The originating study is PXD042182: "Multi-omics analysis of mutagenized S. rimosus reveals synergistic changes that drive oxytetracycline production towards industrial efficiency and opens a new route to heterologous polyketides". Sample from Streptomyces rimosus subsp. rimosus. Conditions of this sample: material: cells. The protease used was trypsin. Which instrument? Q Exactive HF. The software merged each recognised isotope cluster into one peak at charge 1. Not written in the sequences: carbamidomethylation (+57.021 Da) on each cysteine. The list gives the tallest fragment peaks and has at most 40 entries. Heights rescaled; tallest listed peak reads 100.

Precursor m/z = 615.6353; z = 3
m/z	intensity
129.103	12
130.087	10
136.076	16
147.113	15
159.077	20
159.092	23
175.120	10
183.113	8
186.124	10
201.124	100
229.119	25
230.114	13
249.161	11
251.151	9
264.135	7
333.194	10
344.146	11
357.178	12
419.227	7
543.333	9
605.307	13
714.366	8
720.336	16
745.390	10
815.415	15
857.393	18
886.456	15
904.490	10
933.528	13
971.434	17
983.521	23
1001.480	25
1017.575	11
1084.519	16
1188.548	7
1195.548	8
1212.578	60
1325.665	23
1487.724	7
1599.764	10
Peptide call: DLQYIGALNHDWSGGAK (very high, 99%)
Mods: none
Monoisotopic mass: 1843.8853 Da
Error: -0.7 ppm
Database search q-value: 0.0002
From protein: phospholipase C (plcN2, A0ABY3YY99)
Taxon: Streptomyces rimosus
Precursor neutral mass: 1843.884 Da
Labelled peaks: [(129.10, "y1-H2O"), (130.09, "y1-NH3"), (136.08, "immonium Y"), (147.11, "y1"), (159.09, "immonium W"), (201.12, "a2"), (229.12, "b2"), (357.18, "b3"), (419.23, "y5"), (605.31, "y6"), (720.34, "y7"), (857.39, "y8"), (971.43, "y9"), (1084.52, "y10"), (1195.55, "y12-NH3"), (1212.58, "y12"), (1325.67, "y13"), (1599.76, "y15-NH3")]